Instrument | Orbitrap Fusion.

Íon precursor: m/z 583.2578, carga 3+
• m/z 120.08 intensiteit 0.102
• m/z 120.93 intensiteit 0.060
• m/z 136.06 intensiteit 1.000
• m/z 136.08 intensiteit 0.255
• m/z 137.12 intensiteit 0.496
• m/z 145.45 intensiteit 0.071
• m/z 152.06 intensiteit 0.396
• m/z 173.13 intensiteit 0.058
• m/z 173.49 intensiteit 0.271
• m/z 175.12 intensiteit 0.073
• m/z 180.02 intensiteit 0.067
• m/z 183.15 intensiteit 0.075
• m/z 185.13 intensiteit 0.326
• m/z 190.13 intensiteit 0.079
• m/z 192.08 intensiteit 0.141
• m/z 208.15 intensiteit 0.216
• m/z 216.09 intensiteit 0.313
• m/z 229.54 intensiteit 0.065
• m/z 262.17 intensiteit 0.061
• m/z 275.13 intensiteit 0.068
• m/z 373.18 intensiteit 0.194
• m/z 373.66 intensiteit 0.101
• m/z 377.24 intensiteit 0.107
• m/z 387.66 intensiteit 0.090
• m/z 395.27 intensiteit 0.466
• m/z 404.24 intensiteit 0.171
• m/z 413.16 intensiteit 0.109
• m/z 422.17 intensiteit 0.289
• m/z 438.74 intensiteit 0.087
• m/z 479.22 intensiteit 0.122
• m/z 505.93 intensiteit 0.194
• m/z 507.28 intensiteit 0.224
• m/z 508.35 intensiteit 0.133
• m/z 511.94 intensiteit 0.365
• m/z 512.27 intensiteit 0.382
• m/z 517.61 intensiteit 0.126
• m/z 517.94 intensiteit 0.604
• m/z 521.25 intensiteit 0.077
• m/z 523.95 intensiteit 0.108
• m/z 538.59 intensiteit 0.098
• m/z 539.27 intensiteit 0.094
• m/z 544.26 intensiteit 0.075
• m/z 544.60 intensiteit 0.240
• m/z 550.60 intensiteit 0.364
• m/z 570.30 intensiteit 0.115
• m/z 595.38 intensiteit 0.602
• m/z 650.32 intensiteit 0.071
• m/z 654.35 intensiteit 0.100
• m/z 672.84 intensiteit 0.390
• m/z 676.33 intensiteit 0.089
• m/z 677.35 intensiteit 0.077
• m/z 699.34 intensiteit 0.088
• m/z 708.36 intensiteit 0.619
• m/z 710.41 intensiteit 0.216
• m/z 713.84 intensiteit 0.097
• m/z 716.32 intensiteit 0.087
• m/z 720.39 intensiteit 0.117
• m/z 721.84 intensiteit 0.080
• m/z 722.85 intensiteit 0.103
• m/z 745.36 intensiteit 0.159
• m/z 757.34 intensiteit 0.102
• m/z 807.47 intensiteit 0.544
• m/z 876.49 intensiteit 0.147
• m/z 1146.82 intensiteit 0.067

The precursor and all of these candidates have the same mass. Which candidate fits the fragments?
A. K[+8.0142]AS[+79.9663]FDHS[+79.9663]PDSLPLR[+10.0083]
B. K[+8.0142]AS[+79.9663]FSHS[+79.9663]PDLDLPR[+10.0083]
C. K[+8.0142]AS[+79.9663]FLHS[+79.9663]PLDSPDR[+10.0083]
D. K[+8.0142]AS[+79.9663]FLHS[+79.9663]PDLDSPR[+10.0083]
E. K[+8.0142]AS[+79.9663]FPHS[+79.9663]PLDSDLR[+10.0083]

A; K[+8.0142]AS[+79.9663]FDHS[+79.9663]PDSLPLR[+10.0083]. b and y ions matched in the spectrum: 9 for A, 4 for B, 2 for C, 2 for D and 2 for E.

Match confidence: almost certain, 99%
Interpreted peaks:
| m/z | ion |
|---|---|
| 120.08 | imm. F |
| 185.13 | y1+ |
| 208.15 | b2+ |
| 387.66 | b6++ |
| 395.27 | y3+ |
| 404.24 | y7++ |
| 422.17 | b7-H3PO4++ |
| 438.74 | y8-H3PO4++ |
| 479.22 | y8-NH3++ |
| 507.28 | y9-H3PO4++ |
| 508.35 | y4+ |
| 539.27 | b5-H3PO4+ |
| 550.60 | precursor-H3PO4+++ |
| 595.38 | y5+ |
| 676.33 | b6-H3PO4+ |
| 677.35 | b6-H3PO4+ 13C |
| 710.41 | y6+ |
| 757.34 | y13-H3PO4++ |
| 807.47 | y7+ |
| 876.49 | y8-H3PO4+ |